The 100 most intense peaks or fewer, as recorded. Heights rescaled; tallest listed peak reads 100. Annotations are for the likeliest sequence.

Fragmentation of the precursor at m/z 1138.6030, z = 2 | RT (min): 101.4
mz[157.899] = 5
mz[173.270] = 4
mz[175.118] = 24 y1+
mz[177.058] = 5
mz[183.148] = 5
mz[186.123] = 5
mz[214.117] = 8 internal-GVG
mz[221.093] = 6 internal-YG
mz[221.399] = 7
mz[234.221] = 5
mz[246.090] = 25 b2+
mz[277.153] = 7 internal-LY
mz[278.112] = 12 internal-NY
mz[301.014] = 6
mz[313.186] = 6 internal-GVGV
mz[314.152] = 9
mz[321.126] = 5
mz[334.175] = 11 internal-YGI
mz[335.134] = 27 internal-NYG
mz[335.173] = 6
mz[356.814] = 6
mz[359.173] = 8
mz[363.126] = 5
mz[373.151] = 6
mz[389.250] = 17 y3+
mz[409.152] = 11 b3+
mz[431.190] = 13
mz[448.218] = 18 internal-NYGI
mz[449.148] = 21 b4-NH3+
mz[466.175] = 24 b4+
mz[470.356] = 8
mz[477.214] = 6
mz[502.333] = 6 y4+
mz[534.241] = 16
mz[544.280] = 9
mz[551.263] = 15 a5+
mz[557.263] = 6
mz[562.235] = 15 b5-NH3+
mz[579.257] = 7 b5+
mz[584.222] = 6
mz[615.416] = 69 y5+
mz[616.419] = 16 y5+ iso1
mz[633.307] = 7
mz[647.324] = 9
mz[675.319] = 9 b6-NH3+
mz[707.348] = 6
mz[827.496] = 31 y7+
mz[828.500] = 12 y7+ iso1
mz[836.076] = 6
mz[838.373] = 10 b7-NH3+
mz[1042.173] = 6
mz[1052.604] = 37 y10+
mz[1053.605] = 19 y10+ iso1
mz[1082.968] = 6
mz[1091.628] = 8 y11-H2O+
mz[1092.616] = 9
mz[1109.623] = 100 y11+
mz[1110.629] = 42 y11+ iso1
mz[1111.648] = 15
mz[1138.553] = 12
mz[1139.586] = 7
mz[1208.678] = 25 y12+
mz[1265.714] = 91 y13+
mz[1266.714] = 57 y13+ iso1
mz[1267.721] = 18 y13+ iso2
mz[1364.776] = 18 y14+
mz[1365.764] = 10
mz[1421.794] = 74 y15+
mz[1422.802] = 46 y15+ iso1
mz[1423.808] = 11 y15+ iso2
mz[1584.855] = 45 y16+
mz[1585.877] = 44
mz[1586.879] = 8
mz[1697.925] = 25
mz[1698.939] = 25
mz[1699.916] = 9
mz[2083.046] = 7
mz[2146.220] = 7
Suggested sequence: MNYGILYGVGVGPGAPDLITLR
Reliability: 98%
Molecular formula: C104H166N26O29S | Calculated mass: 2275.2035 Da | Mass error: -5.3 ppm | Intensity explained: 73% | Backbone bonds with an ion: 16 of 21 | Protein match: Precorrin-2 C(20)-methyltransferase (cobI, A0A0K2GAM2) | Organism: Nitrospira moscoviensis

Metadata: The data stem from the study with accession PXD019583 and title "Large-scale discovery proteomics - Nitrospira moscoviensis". Source species: Nitrospira moscoviensis. The sample: run type: fraction series; strain: M-1; genome: NZ_CP011801.1; material: cells; medium: NOB mineral salts medium with nitrite; setting: membrane bioreactor, steady state; extract: soluble protein fraction, high pH reversed-phase fractionated; fraction: high pH fraction 7. Protein cleavage by trypsin. What were the spectra measured on? Q Exactive.